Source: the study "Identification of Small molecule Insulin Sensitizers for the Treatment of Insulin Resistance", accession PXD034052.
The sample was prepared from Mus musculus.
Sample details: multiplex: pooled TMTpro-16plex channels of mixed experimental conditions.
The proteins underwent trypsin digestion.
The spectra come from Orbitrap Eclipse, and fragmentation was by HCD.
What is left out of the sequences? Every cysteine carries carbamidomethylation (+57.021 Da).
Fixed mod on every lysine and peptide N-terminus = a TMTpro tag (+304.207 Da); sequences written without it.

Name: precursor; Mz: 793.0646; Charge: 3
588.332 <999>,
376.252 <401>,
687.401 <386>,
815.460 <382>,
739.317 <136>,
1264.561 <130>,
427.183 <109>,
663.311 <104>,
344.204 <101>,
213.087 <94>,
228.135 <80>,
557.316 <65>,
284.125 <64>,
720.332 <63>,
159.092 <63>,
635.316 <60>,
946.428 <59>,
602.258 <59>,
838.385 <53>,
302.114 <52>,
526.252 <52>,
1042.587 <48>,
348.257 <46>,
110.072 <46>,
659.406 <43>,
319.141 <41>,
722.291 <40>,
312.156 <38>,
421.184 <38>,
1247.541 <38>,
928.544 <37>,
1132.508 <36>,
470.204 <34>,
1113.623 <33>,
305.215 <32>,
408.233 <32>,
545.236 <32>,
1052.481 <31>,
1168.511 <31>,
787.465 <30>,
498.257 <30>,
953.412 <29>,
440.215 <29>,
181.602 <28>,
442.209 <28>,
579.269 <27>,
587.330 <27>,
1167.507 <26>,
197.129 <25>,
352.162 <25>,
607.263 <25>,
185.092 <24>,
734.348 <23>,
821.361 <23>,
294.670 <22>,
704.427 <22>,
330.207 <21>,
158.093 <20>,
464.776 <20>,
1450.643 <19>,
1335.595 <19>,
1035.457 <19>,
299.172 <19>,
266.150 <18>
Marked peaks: {"y2": 319.141, "y4": 545.236, "y5": 602.258, "y6": 739.317, "y7": 838.385, "y8": 953.412, "y9": 1052.481, "y10": 1167.507, "y11": 1264.561, "y12": 1335.595, "b1": 376.252, "b3": 588.332, "b4": 687.401, "b5": 815.460, "b6": 928.544, "b7": 1042.587, "b8": 1113.623, "y2-NH3": 302.114, "y6-NH3": 722.291, "y7-NH3": 821.361, "y9-NH3": 1035.457, "y11-NH3": 1247.541, "a1": 348.257, "a4": 659.406, "a5": 787.465, "internal PD-CO": 185.092, "internal PD": 213.087, "internal VQ": 228.135, "internal APD": 284.125, "internal LNA": 299.172, "internal PDV": 312.156, "internal DVH": 352.162, "internal HGPE": 421.184, "internal PDVD": 427.183, "internal PDVQ": 440.215, "internal GPEW": 470.204, "internal PDVDV": 526.252, "internal PDVDVH": 663.311, "imm. H": 110.072, "imm. W": 159.092, "cleaved tag": 305.215, "y10 13C": 1168.511}
Interpretation: APDVQLNAPDVDVHGPEWN
Estimated confidence: almost certain, 99%
Molecular formula: C99[13C]7H158N26[15N]2O34
Calculated monoisotopic mass: 2376.1671 Da
Mass error: +2.1 ppm
Cleavages seen: 15 of 18
Protein match: AHNAK nucleoprotein (Ahnak, E9Q616)
Location: 3181-3199
Organism: Mus musculus
Measured neutral mass: 2376.172 Da
Stretches of unproven order: P2-D3, P16-E17, W18-N19